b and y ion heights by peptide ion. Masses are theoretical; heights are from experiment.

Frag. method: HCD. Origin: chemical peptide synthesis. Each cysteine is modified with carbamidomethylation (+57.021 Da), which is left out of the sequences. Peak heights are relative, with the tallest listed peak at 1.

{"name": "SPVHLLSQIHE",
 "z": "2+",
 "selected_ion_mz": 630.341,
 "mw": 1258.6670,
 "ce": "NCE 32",
 "mass_to_charge": [148.060, 185.092, 284.160, 285.119, 398.203, 421.219, 488.764, 526.262, 534.303, 538.298, 556.814, 586.825, 613.294, 647.388, 726.378, 734.420, 839.462, 862.478, 975.562, 976.521, 1075.589],
 "intensity": [0.13, 0.23, 0.08, 1.00, 0.13, 0.34, 0.58, 0.03, 0.32, 0.06, 0.14, 0.11, 0.29, 0.22, 0.46, 0.10, 0.50, 0.29, 0.43, 0.50, 0.13],
 "annotation": ["y1", "b2", "b3", "y2", "y3", "b4", "y8++", "y4", "b5", "y9++", "b10++", "y10++", "y5", "b6", "y6", "b7", "y7", "b8", "b9", "y8", "y9"]}

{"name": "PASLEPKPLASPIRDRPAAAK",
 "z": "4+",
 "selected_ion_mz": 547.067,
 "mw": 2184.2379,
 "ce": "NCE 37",
 "mass_to_charge": [147.113, 169.097, 218.150, 256.129, 369.213, 457.277, 488.288, 498.256, 530.986, 547.825, 563.337, 591.341, 595.309, 613.378, 626.860, 673.057, 683.402, 696.736, 723.404, 728.405, 731.928, 795.976, 844.502, 909.023],
 "intensity": [0.08, 0.13, 0.01, 0.15, 0.09, 0.02, 0.08, 0.10, 0.02, 0.05, 0.04, 0.04, 0.03, 0.04, 0.15, 0.08, 0.18, 0.07, 0.13, 0.01, 1.00, 0.03, 0.22, 0.03],
 "annotation": ["y1", "b2", "y2", "b3", "b4", "y5", "y14+++", "b5", "y15+++", "y10++", "y16+++", "y11++", "b6", "y6", "y12++", "y19+++", "y13++", "y20+++", "b7", "y7", "y14++", "y15++", "y16++", "y17++"]}

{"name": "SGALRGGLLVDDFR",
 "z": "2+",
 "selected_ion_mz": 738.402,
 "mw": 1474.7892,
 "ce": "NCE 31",
 "mass_to_charge": [175.119, 216.098, 322.187, 329.182, 437.214, 485.283, 552.241, 651.310, 712.410, 764.394, 825.494, 924.562, 934.499, 991.521, 1039.589, 1154.616, 1301.685],
 "intensity": [0.11, 0.06, 1.00, 0.02, 0.17, 0.04, 0.01, 0.01, 0.01, 0.02, 0.04, 0.03, 0.03, 0.10, 0.21, 0.73, 0.02],
 "annotation": ["y1", "b3", "y2", "b4", "y3", "b5", "y4", "y5", "b8", "y6", "b9", "b10", "y8", "y9", "b11", "b12", "b13"]}

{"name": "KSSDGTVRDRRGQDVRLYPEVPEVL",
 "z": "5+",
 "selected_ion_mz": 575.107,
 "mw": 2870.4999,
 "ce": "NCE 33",
 "mass_to_charge": [132.102, 216.134, 231.170, 360.213, 416.220, 418.193, 420.225, 457.266, 473.733, 520.261, 553.284, 605.317, 629.834, 658.345, 697.367, 722.374, 729.717, 733.066, 772.732, 779.888, 782.429, 805.754, 829.422, 831.432, 838.105, 881.120, 946.459],
 "intensity": [1.00, 0.01, 0.28, 0.01, 0.01, 0.06, 0.01, 0.03, 0.04, 0.03, 0.01, 0.21, 0.02, 0.01, 0.02, 0.01, 0.01, 0.01, 0.62, 0.06, 0.01, 0.56, 0.02, 0.01, 0.01, 0.29, 0.05],
 "annotation": ["y1", "b2", "y2", "y3", "b8++", "b4", "b11+++", "y4", "b9++", "b14+++", "b15+++", "b16+++", "b11++", "b12++", "b18+++", "b13++", "b19+++", "y18+++", "b20+++", "b14++", "y7", "b21+++", "b15++", "b8", "b22+++", "b23+++", "b9"]}